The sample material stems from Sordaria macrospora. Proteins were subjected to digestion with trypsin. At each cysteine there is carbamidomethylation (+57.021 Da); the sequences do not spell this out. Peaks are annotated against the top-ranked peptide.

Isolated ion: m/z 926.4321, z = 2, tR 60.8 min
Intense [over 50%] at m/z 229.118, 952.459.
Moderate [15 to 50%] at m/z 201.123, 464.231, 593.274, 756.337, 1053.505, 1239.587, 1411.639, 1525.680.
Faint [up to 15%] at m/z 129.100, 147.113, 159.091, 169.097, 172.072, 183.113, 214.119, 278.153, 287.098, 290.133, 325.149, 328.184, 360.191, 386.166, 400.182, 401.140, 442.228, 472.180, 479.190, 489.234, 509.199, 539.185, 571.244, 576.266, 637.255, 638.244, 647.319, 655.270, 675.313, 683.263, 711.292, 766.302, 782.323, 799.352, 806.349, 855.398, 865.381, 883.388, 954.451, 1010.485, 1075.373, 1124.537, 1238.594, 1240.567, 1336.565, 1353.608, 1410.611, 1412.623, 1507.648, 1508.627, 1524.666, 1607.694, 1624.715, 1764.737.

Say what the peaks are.
y1 +K 147.113 | y2 +M 278.153 | y3 +W 464.231 | y4 +E 593.274 | y5 +Y 756.337 | y6 +V 855.398 | y7 +P 952.459 | y8 +T 1053.505 | y9 +A 1124.537 | y10 +N 1238.594 | y11 +D 1353.608 | y12 +G 1410.611 | y13 +N 1524.666 | b2 +VE 229.118 | b3 +V 328.184 | b4 +N 442.228 | b8 799.352 | y1-H2O 129.100 | y11-NH3 1336.565 | y13-NH3 1507.648 | b7-NH3 711.292 | b8-NH3 782.323 | b9-NH3 883.388 | a2 201.123 | NG internal 172.072 | VN internal 214.119 | NGD internal 287.098 | PVY internal 360.191 | VNGD internal 386.166 | EVNG internal 400.182 | NGDN internal 401.140 | YEW internal 479.190 | PVYE internal 489.234 | PVYEW internal 675.313 | PVYEWM internal 806.349 | immonium W 159.091

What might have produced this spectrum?
VEVNGDNATPVYEWMK, probability 99%

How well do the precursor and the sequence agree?
Computed m/z 926.4327, giving -0.7 ppm error.

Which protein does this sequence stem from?
Glutathione peroxidase (SMACR_06594, A0A8S8ZXK0), residues 159 to 174.

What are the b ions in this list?
b2, b3, b4 and b8.